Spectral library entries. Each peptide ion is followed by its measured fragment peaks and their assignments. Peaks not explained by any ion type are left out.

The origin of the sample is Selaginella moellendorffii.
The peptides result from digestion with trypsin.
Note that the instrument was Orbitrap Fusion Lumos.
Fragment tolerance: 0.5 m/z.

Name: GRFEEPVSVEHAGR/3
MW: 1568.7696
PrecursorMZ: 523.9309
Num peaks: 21
303.33 24 y3
358.88 45 b6^2+
378.36 41 y7^2+
408.42 26 b7^2+
440.27 61 y4
476.54 25 y9^2+
492.59 27 b9-H2O^2+
501.50 20 b9^2+
569.39 70 y5
570.42 32 y5 iso1
619.45 57 b5
620.41 26 b5 iso1
634.58 28 b11^2+
668.64 37 y6
755.59 100 y7
756.54 32 y7 iso1
815.59 42 b7
816.55 19 b7 iso1
884.62 26 b8-H2O
902.68 18 b8
1130.81 15 b10
Match confidence: near certain

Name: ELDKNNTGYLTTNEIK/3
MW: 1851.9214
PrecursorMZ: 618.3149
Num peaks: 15
509.54 43 b9-H2O^2+
518.47 22 b9^2+
574.98 35 b10^2+
583.52 13 b5-NH3
600.68 78 b5
601.52 37 b5 iso1
604.44 40 y5
705.54 100 y6
706.58 23 y6 iso1
806.30 17 y14^2+
818.68 47 y7
819.66 18 y7 iso1
1017.68 30 b9-H2O
1018.70 16 b9-H2O iso1
1038.82 13 y9
Match confidence: near certain